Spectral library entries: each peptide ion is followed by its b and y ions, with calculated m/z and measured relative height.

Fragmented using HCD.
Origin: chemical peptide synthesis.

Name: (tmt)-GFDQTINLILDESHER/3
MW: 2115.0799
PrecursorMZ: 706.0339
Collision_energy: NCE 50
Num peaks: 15
175.1190 23 y1
287.1917 15 b1
304.1616 5 y2
434.2601 22 b2
441.2205 3 y3
528.2525 10 y4
549.2870 100 b3
657.2951 13 y5
677.3456 40 b4
772.3220 5 y6
778.3933 22 b5
885.4061 5 y7
891.4774 2 b6
998.4902 2 y8
1005.5203 5 b7

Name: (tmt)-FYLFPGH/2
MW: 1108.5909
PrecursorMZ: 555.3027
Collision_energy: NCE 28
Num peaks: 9
156.0768 71 y1
213.0982 10 y2
310.1510 89 y3
377.2386 4 b1
457.2194 6 y4
540.3019 10 b2
653.3860 43 b3
800.4544 100 b4
954.5287 40 b6

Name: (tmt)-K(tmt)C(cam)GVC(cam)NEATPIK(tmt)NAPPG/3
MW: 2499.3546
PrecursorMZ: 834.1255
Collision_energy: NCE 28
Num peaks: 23
173.0921 10 y2
270.1448 100 y3
341.1819 3 y4
452.2780 5 b4^2
511.8134 16 y8^2
532.2933 5 b5^2
562.3373 2 y9^2
587.4281 2 b1
589.3148 7 b6^2
653.8361 31 b7^2
689.3546 34 b8^2
739.8784 86 b9^2
747.4587 2 b2
844.9468 7 b11^2
903.5486 3 b4
925.5668 3 y7
1022.6196 31 y8
1080.5973 19 b13^2
1116.1158 79 b14^2
1123.6672 9 y9
1194.7043 3 y10
1306.6648 2 b7
1478.7496 3 b9

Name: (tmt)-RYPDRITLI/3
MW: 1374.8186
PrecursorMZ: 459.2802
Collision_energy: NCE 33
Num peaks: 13
132.1019 95 y1
193.6393 59 b1^2
245.1860 23 y2
275.1710 23 b2^2
323.6974 3 b3^2
381.2108 100 b4^2
386.2713 8 b1
515.8034 5 b6^2
566.3273 21 b7^2
622.8693 23 b8^2
761.4144 5 b4
827.4985 23 y7
990.5618 8 y8

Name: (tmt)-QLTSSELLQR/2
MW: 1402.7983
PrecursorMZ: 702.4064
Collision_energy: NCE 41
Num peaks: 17
175.1190 93 y1
303.1775 16 y2
358.2288 98 b1
416.2616 11 y3
471.3128 39 b2
529.3456 43 y4
572.3605 29 b3
658.3882 7 y5
659.3926 26 b4
745.4203 11 y6
746.4246 36 b5
832.4523 19 y7
875.4672 100 b6
933.5000 22 y8
988.5513 32 b7
1046.5841 25 y9
1101.6353 5 b8

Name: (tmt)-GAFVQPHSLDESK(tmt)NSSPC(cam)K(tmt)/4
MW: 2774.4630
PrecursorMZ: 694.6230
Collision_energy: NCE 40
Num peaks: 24
120.0811 16 imm. F
287.1917 5 b1
358.2288 20 b2
376.2757 47 y1
483.7716 7 b7^2
505.2972 100 b3
527.2876 8 b8^2
536.3064 8 y2
604.3656 74 b4
633.3591 44 y3
639.8657 6 y7^2
683.3817 13 y8^2
720.3912 14 y4
732.4242 86 b5
747.3953 4 b17^3
747.9030 18 y9^2
805.4164 20 y10^2
807.4232 15 y5
830.4335 5 y18^3
861.9585 17 y11^2
905.4745 42 y12^2
921.4661 14 y6
974.0039 9 y13^2
1022.5303 9 y14^2

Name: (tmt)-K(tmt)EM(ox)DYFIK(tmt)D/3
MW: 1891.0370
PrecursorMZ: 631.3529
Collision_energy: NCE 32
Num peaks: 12
294.2177 10 b1^2
358.7390 21 b2^2
457.7629 100 y5^2
489.7702 43 b4^2
491.3027 34 y2
571.3018 11 b5^2
604.3867 31 y3
644.8361 16 b6^2
701.3781 8 b7^2
751.4551 23 y4
914.5185 41 y5
1029.5454 7 y6